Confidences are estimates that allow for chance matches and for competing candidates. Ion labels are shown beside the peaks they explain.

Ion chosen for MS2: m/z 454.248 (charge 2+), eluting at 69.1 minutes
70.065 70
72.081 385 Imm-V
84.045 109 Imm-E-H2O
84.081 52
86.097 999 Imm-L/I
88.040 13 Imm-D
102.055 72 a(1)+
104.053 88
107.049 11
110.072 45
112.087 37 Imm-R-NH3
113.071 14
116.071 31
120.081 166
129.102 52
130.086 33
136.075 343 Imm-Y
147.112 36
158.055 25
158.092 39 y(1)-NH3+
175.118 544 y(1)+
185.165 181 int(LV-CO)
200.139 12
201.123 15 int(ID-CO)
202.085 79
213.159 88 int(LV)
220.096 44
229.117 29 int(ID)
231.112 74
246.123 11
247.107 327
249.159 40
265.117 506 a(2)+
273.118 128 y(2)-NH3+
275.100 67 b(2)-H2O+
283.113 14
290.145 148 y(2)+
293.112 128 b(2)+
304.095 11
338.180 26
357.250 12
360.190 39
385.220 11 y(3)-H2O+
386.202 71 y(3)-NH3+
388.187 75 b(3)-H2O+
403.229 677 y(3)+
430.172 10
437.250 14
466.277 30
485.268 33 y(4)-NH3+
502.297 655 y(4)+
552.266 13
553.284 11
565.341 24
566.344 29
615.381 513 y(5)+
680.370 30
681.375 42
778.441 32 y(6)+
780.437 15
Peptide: EYLVIDR
Estimated probability: 99%
Modifications: none
Matched intensity: 79%
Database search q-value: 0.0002

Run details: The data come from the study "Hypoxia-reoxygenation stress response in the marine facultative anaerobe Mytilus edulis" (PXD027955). The sample was taken from Mytilus edulis. Experimental condition: material: digestive gland mitochondria; extract: phosphoprotein enrichment; treatment: normoxic control. For digestion, trypsin was used. Recorded on Q Exactive.